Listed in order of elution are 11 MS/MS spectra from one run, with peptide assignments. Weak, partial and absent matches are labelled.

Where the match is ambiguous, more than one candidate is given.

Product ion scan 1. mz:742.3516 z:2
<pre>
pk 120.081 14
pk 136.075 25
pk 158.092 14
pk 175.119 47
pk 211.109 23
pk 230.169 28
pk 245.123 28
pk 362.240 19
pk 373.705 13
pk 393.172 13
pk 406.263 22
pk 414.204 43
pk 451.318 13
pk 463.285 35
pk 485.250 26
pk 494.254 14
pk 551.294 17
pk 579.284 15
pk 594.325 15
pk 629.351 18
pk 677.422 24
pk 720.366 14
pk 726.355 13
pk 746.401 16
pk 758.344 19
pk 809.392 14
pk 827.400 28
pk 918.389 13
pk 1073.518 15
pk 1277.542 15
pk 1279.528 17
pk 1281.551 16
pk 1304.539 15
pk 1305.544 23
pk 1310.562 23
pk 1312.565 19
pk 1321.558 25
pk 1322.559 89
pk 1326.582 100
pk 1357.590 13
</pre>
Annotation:
mz,ion
175.119,y1
758.344,y6
362.240,b1
579.284,b3
726.355,b4
827.400,b5
158.092,y1-NH3
245.123,y2-NH3
809.392,b5-H2O
551.294,a3
120.081,F immonium
136.075,Y immonium
Peptide: [+304.2071]-GGC[+57.0215]FTYTMSR (high)

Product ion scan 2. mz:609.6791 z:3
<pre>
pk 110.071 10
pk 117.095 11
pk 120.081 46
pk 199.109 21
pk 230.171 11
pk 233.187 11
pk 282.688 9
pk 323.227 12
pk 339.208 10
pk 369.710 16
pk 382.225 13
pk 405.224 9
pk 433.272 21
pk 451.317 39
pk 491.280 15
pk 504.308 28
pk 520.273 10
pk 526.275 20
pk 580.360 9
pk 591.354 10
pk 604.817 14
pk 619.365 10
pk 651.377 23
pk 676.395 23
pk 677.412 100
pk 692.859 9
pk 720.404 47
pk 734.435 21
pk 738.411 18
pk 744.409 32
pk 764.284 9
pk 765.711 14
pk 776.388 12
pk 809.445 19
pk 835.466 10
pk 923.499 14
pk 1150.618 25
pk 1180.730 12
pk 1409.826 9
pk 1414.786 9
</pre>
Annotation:
mz,ion
451.317,y1
580.360,y2
677.412,y3
339.208,y3^2
433.272,b1
504.308,b2
651.377,b3
738.411,b4
809.445,b5
923.499,b6
1150.618,b8
720.404,b4-H2O
120.081,F immonium
Peptide: [+304.2071]-QAFSANQVPEK[+304.2071] (high)

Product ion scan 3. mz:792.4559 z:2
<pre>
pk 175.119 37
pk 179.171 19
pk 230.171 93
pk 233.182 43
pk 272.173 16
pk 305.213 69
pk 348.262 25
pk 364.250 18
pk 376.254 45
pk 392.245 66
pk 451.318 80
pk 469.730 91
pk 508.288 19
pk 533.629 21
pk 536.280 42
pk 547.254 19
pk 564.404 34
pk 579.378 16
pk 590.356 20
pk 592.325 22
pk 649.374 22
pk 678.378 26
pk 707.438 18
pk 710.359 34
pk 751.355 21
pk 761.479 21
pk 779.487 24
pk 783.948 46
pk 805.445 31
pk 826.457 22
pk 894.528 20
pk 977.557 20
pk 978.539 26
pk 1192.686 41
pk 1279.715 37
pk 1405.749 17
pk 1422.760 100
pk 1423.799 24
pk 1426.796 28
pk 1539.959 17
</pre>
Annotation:
mz,ion
451.318,y1
564.404,y2
376.254,b1
536.280,b2
649.374,b3
348.262,a1
508.288,a2
783.948,precursor-NH3^2
305.213,tag ion
Peptide: [+304.2071]-AC[+57.0215]LQQDLK[+304.2071] (fairly high)

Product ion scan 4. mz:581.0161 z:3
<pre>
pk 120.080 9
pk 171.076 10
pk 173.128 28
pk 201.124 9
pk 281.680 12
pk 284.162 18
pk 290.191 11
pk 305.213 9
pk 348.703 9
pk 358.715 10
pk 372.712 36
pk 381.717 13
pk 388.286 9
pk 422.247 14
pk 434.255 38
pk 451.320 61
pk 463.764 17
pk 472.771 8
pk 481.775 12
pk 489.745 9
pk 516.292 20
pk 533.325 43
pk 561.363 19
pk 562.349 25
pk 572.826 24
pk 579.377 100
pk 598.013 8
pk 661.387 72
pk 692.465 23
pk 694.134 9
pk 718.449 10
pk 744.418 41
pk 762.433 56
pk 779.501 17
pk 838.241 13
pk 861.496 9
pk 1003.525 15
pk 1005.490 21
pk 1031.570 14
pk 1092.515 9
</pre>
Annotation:
mz,ion
451.320,y1
579.377,y2
290.191,y2^2
692.465,y3
779.501,y4
434.255,b1
533.325,b2
661.387,b3
762.433,b4
861.496,b5
561.363,y2-H2O
562.349,y2-NH3
281.680,y2-NH3^2
744.418,b4-H2O
1031.570,b7-H2O
173.128,internal-TV-CO
201.124,internal-TV
305.213,tag ion
Peptide: [+304.2071]-EVQTVTSIQK[+304.2071] (high)

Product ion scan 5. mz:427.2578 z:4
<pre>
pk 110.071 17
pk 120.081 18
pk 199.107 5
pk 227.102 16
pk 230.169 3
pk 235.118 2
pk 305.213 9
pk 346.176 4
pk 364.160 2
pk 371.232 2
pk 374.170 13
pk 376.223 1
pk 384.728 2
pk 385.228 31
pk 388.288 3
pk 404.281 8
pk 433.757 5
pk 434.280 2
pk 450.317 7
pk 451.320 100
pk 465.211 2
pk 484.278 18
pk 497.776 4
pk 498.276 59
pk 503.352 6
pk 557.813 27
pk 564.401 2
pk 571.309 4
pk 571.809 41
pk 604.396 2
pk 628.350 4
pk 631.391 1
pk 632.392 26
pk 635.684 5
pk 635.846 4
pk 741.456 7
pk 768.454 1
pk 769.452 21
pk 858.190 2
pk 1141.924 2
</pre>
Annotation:
mz,ion
451.320,y1
564.401,y2
404.281,b1
503.352,b2
632.392,b3
769.452,b4
385.228,b4^2
433.757,b5^2
498.276,b6^2
571.809,b7^2
628.350,b8^2
376.223,b4-H2O^2
604.396,a3
741.456,a4
199.107,internal-PE-CO
227.102,internal-PE
235.118,internal-HP
364.160,internal-EHP
374.170,internal-PEF
110.071,H immonium
120.081,F immonium
305.213,tag ion
Peptide: [+304.2071]-VVEHPEFLK[+304.2071] (high)

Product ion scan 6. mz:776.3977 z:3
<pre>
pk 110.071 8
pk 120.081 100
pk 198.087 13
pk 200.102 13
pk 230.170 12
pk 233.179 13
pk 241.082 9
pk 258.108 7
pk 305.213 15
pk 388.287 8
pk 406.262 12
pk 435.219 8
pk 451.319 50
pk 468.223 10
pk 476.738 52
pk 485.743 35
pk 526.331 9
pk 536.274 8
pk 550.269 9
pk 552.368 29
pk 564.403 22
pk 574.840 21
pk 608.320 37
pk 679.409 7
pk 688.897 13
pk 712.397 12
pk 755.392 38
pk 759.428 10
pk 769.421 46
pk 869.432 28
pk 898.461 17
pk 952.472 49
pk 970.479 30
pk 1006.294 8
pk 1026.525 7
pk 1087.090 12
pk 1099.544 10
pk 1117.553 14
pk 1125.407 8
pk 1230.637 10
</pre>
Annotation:
mz,ion
451.319,y1
552.368,y2
712.397,y3
769.421,y4
898.461,y5
1026.525,y6
406.262,b1
608.320,b3
755.392,b4
869.432,b5
970.479,b6
1117.553,b7
1230.637,b8
952.472,b6-H2O
1099.544,b7-H2O
200.102,internal-AQ
258.108,internal-QE
120.081,F immonium
305.213,tag ion
Peptide: [+304.2071]-TSDFNTFLAQEGC[+57.0215]TK[+304.2071] (high)

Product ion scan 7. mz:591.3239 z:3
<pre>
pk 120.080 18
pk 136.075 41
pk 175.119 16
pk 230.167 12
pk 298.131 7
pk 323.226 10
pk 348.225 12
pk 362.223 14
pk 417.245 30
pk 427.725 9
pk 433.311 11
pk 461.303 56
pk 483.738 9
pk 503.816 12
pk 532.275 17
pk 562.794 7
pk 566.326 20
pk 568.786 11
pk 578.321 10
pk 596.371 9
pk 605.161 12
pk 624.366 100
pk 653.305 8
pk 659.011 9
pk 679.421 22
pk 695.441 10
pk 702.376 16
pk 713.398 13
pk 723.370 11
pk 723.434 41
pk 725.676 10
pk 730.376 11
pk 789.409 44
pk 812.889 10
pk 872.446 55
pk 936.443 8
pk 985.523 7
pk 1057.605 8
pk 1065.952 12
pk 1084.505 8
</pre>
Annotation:
mz,ion
175.119,y1
417.245,y3
532.275,y4
702.376,y6
789.409,y7
936.443,y8
461.303,b2
624.366,b3
723.434,b4
872.446,y8-CH4SO
985.523,y9-CH4SO
433.311,a2
596.371,a3
695.441,a4
136.075,Y immonium
Peptide: [+304.2071]-GVYVLM[+15.9949]SGLDLER (high)

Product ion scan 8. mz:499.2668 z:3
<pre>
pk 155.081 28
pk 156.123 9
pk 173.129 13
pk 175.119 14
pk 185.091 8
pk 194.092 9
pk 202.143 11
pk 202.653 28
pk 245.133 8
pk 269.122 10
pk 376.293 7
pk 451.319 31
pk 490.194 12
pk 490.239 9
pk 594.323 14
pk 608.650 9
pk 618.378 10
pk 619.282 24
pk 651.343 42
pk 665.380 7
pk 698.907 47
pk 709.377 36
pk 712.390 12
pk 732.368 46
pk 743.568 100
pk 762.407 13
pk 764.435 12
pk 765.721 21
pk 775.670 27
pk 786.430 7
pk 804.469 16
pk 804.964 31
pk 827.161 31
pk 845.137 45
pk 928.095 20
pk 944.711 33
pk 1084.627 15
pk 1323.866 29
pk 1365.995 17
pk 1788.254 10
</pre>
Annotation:
mz,ion
175.119,y1
490.239,y3
619.282,y4
732.368,y5
651.343,b3
764.435,b4
Peptide: [+304.2071]-VC[+57.0215]SLLEEWR (high)

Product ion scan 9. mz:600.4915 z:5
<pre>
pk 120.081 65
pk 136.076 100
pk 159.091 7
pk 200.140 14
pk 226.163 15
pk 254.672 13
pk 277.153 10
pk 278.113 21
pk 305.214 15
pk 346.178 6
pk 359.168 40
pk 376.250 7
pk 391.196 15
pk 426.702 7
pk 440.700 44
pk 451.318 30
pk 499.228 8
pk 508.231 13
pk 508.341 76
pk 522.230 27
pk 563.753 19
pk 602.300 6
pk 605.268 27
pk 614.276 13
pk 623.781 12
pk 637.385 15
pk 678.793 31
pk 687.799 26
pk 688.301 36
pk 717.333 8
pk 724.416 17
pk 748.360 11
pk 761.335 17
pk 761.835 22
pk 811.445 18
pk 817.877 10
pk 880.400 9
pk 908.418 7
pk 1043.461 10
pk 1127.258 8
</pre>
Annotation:
mz,ion
451.318,y1
226.163,y1^2
508.341,y2
254.672,y2^2
637.385,y3
724.416,y4
811.445,y5
602.300,b2
717.333,b3
359.168,b3^2
880.400,b4
440.700,b4^2
1043.461,b5
522.230,b5^2
687.799,b8^2
761.335,b9^2
817.877,b10^2
563.753,b6-H2O^2
614.276,b7-H2O^2
678.793,b8-H2O^2
277.153,internal-LY
278.113,internal-YN
391.196,internal-LYN
120.081,F immonium
136.076,Y immonium
305.214,tag ion
688.301,b8^2 13C
761.835,b9^2 13C
Peptide: [+304.2071]-C[+57.0215]HDYYTTEFLYNLYSSEGK[+304.2071] (high)

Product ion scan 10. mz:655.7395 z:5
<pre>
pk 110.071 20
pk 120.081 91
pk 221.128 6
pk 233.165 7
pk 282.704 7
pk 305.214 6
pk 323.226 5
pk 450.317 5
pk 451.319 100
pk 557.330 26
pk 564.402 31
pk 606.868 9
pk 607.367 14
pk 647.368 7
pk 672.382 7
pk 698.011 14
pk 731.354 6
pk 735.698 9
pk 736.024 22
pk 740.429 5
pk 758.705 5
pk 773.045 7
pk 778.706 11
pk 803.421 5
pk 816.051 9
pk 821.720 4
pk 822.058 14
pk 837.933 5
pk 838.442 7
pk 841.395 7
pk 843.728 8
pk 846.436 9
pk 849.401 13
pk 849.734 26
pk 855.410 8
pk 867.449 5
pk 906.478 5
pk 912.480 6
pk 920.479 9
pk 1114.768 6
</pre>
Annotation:
mz,ion
451.319,y1
564.402,y2
282.704,y2^2
557.330,b7^2
606.868,b8^2
846.436,b12^2
735.698,b16^3
778.706,b17^3
821.720,b18^3
855.410,b19^3
837.933,b12-NH3^2
110.071,H immonium
120.081,F immonium
305.214,tag ion
838.442,b12-NH3^2 13C
Peptide: [+304.2071]-LVRPEVDVM[+15.9949]C[+57.0215]TAFHDNEETFLK[+304.2071] (fairly high)

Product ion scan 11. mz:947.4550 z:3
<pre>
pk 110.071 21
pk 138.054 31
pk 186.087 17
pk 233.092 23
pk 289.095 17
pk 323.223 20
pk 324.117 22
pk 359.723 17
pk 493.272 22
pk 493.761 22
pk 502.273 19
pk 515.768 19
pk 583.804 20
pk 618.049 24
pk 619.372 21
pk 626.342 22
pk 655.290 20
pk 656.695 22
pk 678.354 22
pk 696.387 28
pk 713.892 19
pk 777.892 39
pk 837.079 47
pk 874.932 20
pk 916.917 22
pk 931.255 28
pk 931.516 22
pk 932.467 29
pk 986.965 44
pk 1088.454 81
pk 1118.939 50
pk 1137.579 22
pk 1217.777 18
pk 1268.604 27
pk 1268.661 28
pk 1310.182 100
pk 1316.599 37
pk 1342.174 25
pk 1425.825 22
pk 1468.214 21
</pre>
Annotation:
mz,ion
1316.599,y11
619.372,b3
Peptide: [+304.2071]-SQVVLTMTNMDPVDTATYYC[+57.0215]AR (low)

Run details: Organism(s): Homo sapiens. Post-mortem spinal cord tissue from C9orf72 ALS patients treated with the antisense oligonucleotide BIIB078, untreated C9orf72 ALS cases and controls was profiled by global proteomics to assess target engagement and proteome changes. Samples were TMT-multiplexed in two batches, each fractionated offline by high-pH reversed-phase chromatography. Conditions of this sample: run type: fraction series; material: spinal cord tissue; extract: high-pH reversed-phase peptide fraction; fraction: 86. The peptides result from digestion with trypsin. These are HCD spectra acquired on Orbitrap Astral.